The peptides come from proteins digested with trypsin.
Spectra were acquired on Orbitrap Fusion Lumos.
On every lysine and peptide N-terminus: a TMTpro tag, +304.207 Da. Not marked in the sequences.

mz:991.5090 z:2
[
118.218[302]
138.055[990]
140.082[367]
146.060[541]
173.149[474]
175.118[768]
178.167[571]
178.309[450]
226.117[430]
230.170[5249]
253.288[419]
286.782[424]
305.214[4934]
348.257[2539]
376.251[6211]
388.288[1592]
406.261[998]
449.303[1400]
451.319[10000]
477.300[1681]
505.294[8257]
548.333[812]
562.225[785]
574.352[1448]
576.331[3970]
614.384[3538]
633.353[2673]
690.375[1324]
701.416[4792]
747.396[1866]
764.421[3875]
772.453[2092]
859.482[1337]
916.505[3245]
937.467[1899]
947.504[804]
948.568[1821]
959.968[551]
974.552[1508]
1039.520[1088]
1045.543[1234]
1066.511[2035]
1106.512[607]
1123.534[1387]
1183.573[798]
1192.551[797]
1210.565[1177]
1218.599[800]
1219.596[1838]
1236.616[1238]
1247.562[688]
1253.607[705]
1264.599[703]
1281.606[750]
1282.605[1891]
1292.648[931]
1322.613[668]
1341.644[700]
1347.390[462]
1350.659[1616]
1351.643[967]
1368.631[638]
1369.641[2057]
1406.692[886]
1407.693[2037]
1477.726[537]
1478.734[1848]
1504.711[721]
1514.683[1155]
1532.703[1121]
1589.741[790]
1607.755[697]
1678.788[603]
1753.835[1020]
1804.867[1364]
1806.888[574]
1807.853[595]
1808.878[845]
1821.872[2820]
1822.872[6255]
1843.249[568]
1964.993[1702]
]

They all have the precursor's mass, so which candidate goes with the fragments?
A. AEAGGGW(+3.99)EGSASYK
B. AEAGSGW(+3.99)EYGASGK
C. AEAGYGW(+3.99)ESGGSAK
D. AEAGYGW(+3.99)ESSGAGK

The answer is A. Ion matches (b and y): 22 for A, 7 for B, 7 for C and 7 for D.

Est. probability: 0.90
Annotation: 305.214 -> intact tag | 348.257 -> a1 | 376.251 -> b1 | 451.319 -> y1 | 477.300 -> a2 | 505.294 -> b2 | 548.333 -> a3 | 576.331 -> b3 | 614.384 -> y2 | 633.353 -> b4 | 690.375 -> b5 | 701.416 -> y3 | 747.396 -> b6 | 772.453 -> y4 | 859.482 -> y5 | 916.505 -> y6 | 937.467 -> b7 | 1045.543 -> y7 | 1066.511 -> b8 | 1123.534 -> b9 | 1192.551 -> b10-H2O | 1210.565 -> b10 | 1218.599 -> y8-NH3 | 1253.607 -> a11 | 1281.606 -> b11 | 1292.648 -> y9 | 1368.631 -> b12 | 1406.692 -> y11 | 1477.726 -> y12 | 1589.741 -> y13-NH3